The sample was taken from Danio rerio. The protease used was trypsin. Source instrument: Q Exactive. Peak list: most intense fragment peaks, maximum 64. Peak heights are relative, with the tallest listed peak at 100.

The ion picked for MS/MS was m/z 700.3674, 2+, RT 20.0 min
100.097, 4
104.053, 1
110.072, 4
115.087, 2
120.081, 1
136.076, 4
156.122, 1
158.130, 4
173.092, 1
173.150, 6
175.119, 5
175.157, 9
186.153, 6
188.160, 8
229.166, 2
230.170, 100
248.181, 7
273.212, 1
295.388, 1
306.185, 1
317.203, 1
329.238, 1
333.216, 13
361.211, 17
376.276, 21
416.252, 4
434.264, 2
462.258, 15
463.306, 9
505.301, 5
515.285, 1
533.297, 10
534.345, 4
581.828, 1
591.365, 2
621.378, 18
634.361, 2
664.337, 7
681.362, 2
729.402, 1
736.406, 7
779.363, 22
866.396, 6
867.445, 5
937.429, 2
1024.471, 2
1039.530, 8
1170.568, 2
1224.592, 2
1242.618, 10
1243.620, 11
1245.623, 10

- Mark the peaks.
  376.276 is y1, 463.306 is y2, 534.345 is y3, 621.378 is y4, 736.406 is y5, 867.445 is y6, 1039.530 is y8, 361.211 is b1, 462.258 is b2, 533.297 is b3, 664.337 is b4, 779.363 is b5, 866.396 is b6, 937.429 is b7, 1024.471 is b8, 515.285 is b3-H2O, 333.216 is a1, 434.264 is a2, 505.301 is a3, 173.092 is int. TA, 104.053 is immonium M, 230.170 is intact tag

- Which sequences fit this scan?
  1. (tmt)-MTAMDSASK(tmt): very strong, 99%